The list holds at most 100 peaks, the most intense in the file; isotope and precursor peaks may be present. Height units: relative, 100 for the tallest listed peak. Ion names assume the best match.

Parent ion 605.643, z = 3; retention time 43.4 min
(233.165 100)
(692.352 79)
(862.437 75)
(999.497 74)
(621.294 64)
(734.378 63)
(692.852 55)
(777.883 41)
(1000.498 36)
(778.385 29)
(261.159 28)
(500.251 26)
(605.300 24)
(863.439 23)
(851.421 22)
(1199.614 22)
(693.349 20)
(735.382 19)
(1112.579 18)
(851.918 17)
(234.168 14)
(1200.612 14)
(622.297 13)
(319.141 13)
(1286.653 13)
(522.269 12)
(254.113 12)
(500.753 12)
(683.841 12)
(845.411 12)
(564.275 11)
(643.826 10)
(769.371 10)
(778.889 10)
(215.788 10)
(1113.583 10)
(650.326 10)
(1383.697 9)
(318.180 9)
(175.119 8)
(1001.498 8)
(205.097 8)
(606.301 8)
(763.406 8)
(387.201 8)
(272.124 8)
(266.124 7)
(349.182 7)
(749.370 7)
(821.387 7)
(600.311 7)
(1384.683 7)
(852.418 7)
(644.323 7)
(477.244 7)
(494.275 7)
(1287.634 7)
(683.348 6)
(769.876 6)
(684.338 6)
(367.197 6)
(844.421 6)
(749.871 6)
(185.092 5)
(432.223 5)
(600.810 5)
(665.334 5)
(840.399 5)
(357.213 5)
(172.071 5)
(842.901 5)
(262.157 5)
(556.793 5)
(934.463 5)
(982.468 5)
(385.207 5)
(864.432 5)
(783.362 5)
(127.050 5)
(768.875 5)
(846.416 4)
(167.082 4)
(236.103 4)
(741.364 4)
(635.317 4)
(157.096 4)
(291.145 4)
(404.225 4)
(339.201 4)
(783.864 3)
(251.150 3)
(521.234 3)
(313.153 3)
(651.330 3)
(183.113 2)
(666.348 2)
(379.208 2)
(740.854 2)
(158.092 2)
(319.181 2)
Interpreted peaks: 175.119: y1 +R, 349.182: y3 +SS, 477.244: y4 +Q, 564.275: y5 +S, 621.294: y6 +G, 734.378: y7 +L, 862.437: y8 +Q, 999.497: y9 +H, 500.251: y9²⁺, 1112.579: y10 +L, 556.793: y10²⁺, 1199.614: y11 +S, 600.311: y11²⁺, 1286.653: y12 +S, 643.826: y12²⁺, 1383.697: y13 +P, 692.352: y13²⁺, 749.370: y14²⁺ +N, 777.883: y15²⁺ +G, 851.421: y16²⁺ +F, 261.159: b2 +IF, 318.180: b3 +G, 432.223: b4 +N, 158.092: y1-NH3, 844.421: y8-H2O, 845.411: y8-NH3, 982.468: y9-NH3, 635.317: y12-NH3²⁺, 683.348: y13-H2O²⁺, 683.841: y13-NH3²⁺, 740.854: y14-NH3²⁺, 769.371: y15-NH3²⁺, 842.901: y16-NH3²⁺, 768.875: b15-NH3²⁺, 233.165: a2, 404.225: a4, 157.096: internal-PS-CO, 167.082: internal-PS-H2O, 172.071: internal-GN, 185.092: internal-PS, 205.097: internal-FG, 251.150: internal-LH, 254.113: internal-PSS-H2O, 266.124: internal-HQ, 272.124: internal-PSS, 319.141: internal-FGN, 379.208: internal-LHQ, 385.207: internal-PSSL, 522.269: internal-PSSLH, 650.326: internal-PSSLHQ, 234.168: a2+i, 319.181: b3+i, 500.753: y9²⁺+i, 600.810: y11²⁺+i, 622.297: y6+i, 644.323: y12²⁺+i, 651.330: internal-PSSLHQ+i, 684.338: y13-NH3²⁺+i, 692.852: y13²⁺+i, 693.349: y13²⁺+2i, 735.382: y7+i, 749.871: y14²⁺+i, 769.876: y15-NH3²⁺+i, 778.385: y15²⁺+i, 778.889: y15²⁺+2i, 846.416: y8-NH3+i, 851.918: y16²⁺+i, 852.418: y16²⁺+2i, 863.439: y8+i, 1000.498: y9+i, 1001.498: y9+2i, 1113.583: y10+i, 1200.612: y11+i
Best candidate: IFGNPSSLHQLGSQSSR, 0.99
Molecular formula: C77H123N25O26; Calculated mass: 1813.9071 Da; Cleavages seen: 15 of 16; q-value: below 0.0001; Protein match: Cysteine desulfurase (IGS65_003920, A0AAX1K561); Organism: Streptococcus mutans; Measured neutral mass: 1813.907 Da; Order not shown by the fragments: none

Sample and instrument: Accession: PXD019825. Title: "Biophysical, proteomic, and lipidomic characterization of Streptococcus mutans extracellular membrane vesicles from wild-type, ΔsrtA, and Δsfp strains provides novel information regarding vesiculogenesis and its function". In terms of species, the sample is from Streptococcus mutans serotype C. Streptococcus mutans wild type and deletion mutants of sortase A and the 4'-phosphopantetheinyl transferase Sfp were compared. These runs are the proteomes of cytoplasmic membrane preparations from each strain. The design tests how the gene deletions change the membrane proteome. Conditions of this sample: material: cytoplasmic membrane; medium: Terleckyj defined medium; genotype: srtA deletion. Digestion enzyme: trypsin. The experiment used Q Exactive HF as its mass spectrometer.